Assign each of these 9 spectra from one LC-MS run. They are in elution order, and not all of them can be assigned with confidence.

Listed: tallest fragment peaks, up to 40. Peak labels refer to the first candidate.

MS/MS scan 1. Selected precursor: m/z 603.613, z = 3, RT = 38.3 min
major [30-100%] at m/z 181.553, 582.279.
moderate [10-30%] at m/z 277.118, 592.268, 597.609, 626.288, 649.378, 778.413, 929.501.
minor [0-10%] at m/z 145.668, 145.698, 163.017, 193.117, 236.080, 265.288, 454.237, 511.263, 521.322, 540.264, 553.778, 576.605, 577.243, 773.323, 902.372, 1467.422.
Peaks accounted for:
- y4, 521.322
- y5 +Q, 649.378
- y6 +E, 778.413
- y7(2+) +E, 454.237
- y9(2+) +M[Oxidation]E, 592.268
- b4, 511.263
- b5 +D, 626.288
- b6 +M[Oxidation], 773.323
- b7 +E, 902.372
- precursor-CH4SO(3+), 582.279
- precursor-H2O(3+), 597.609
Possible peptides: {"[Carbamidomethyl]-RPAEDM[Oxidation]EEEQAFKR": "weak", "RPAE[Carbamidomethyl]DM[Oxidation]EEEQAFKR": "very weak"}
Localization is not certain.

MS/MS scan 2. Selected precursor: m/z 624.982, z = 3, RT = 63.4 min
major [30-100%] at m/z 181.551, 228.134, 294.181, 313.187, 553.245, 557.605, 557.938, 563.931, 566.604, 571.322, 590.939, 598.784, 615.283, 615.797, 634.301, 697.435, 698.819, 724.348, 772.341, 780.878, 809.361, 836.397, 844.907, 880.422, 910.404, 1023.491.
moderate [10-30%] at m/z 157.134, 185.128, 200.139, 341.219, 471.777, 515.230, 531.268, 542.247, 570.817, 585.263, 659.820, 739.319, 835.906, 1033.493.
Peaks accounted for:
- y8(2+), 531.268
- y10(2+) +EQ, 659.820
- y11(2+) +E, 724.348
- y12(2+) +L, 780.878
- y13(2+) +Q, 844.907
- y14(2+) +A, 880.422
- b2 +IA, 185.128
- b3 +Q, 313.187
- y13-H2O(2+), 835.906
- y13-NH3(2+), 836.397
- b9-NH3, 1023.491
- a2, 157.134
Possible peptides: {"IAQLEEQLDNETK[Carbamidomethyl]ER": "very weak", "IAQLEEQLDNE[Carbamidomethyl]TKER": "very weak", "IAQLEEQLDNETKE[Carbamidomethyl]R": "very weak", "IAQLEEQLD[Carbamidomethyl]NETKER": "very weak"}
Localization is not certain.

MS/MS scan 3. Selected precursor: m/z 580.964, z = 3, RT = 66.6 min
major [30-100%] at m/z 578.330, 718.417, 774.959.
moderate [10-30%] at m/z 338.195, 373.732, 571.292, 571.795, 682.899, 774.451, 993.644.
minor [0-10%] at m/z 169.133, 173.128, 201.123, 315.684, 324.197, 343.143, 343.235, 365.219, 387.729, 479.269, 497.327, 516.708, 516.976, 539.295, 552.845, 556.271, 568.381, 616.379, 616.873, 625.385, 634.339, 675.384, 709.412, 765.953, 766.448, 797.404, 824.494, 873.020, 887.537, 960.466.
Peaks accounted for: no ion series assigned
Possible peptides: no confident match

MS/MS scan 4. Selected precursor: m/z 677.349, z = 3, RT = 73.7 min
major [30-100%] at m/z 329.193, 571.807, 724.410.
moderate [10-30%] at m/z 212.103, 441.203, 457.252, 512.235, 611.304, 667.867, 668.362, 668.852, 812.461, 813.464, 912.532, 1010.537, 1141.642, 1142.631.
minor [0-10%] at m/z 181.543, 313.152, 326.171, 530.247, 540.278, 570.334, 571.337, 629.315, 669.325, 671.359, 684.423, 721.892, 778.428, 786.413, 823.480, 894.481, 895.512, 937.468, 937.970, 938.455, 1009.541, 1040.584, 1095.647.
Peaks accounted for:
- y13(2+), 671.359
- y14(2+) +T, 721.892
- y15(2+) +E, 786.413
- y18(2+) +SSQ, 937.468
- b4-H2O, 313.152
- b5-H2O, 441.203
- y18(2+) 13C, 937.970
Possible peptides: {"GVSSQETAGIGASAH[Carbamidomethyl]LVNFK": "very weak"}

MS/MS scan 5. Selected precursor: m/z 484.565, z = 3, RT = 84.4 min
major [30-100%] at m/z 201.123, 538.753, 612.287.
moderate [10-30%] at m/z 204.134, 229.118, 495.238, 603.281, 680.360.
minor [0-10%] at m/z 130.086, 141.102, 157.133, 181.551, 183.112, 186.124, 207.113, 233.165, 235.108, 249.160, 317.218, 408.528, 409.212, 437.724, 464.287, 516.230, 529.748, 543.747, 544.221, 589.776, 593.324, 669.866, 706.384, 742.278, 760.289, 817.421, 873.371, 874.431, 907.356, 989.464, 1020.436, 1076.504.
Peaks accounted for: no ion series assigned
Possible peptides: not identified

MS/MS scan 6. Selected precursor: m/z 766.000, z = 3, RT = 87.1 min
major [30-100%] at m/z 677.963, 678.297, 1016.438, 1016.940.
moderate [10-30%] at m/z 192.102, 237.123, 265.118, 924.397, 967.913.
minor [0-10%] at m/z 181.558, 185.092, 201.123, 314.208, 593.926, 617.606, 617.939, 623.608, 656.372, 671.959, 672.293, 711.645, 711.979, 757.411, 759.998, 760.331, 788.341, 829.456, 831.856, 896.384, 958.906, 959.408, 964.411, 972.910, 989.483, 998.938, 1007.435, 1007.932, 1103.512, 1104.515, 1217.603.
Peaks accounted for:
- y15(2+), 788.341
- y16(2+) +S, 831.856
- y18(2+) +GQ, 924.397
- y19(2+) +S, 967.913
- y20(2+) +P, 1016.438
- y20(3+), 677.963
- y21(3+) +T, 711.645
- b2 +YT, 265.118
- y19-H2O(2+), 958.906
- y19-NH3(2+), 959.408
- y20-H2O(2+), 1007.435
- y20-NH3(2+), 1007.932
- a2, 237.123
- precursor-H2O(3+), 759.998
- precursor-NH3(3+), 760.331
- y20(3+) 13C, 678.297
- y21(3+) 13C, 711.979
- y20(2+) 13C, 1016.940
Possible peptides: {"YTPSGQSGAAASESLFISNHAY with a calcium ion in place of two protons (+37.947 Da); the site is not settled": "weak"}

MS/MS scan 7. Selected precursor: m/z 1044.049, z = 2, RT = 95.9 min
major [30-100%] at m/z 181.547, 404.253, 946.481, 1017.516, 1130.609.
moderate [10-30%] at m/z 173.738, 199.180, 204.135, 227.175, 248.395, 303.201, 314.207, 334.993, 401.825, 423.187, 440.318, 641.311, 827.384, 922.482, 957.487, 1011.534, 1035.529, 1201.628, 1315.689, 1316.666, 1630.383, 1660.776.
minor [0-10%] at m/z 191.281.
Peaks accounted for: no ion series assigned
Possible peptides: unknown

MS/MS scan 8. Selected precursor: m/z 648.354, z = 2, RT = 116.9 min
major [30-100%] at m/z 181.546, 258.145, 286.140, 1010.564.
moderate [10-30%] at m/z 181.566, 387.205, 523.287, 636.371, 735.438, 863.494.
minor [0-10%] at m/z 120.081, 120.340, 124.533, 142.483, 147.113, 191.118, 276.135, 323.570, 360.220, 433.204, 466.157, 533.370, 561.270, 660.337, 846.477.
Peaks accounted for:
- y1 +K, 147.113
- y3 +NV, 360.220
- y4 +Y, 523.287
- y5 +I, 636.371
- y6 +V, 735.438
- y7 +Q, 863.494
- y8 +F, 1010.564
- b2 +[Carbamidomethyl]-DL, 286.140
- b3 +F, 433.204
- b4 +Q, 561.270
- b5 +V, 660.337
- y7-NH3, 846.477
- a2, 258.145
- int. FQ, 276.135
- immonium F, 120.081
Possible peptides: {"[Carbamidomethyl]-DLFQVIYNVK": "weak", "D[Carbamidomethyl]LFQVIYNVK": "very weak"}
Localization is not certain.

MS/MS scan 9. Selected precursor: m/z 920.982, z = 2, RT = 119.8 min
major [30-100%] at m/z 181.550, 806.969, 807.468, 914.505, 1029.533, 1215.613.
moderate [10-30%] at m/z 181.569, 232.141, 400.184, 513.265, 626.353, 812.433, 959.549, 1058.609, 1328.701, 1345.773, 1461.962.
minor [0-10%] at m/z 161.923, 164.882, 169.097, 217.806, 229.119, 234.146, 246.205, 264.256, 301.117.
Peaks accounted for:
- y2 +GR, 232.141
- y9, 914.505
- y10 +D, 1029.533
- y11 +W, 1215.613
- y12 +L, 1328.701
- b3 +N[Deamidated]GQ, 301.117
- b4 +V, 400.184
- b5 +L, 513.265
- b6 +L, 626.353
- b7 +W, 812.433
Possible peptides: {"N[Deamidated]GQVLLWDPSTGLQVGR": "strong"}
Taxon: Mus musculus

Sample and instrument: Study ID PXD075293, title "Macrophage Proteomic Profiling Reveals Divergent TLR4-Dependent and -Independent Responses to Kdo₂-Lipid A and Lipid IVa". The sample was prepared from Mus musculus. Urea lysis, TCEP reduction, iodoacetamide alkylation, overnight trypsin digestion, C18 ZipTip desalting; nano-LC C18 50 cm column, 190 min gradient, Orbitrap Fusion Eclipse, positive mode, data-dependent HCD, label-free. Sample conditions: strain: immortalized bone-marrow-derived macrophages (iBMDM); material: cells; genotype: wild type; treatment: Pam3CSK4 priming then transfected Kdo2-lipid A (double stimulation); time: 6 h priming then 24 h transfection. The sample was digested using trypsin. The fragments were produced by HCD.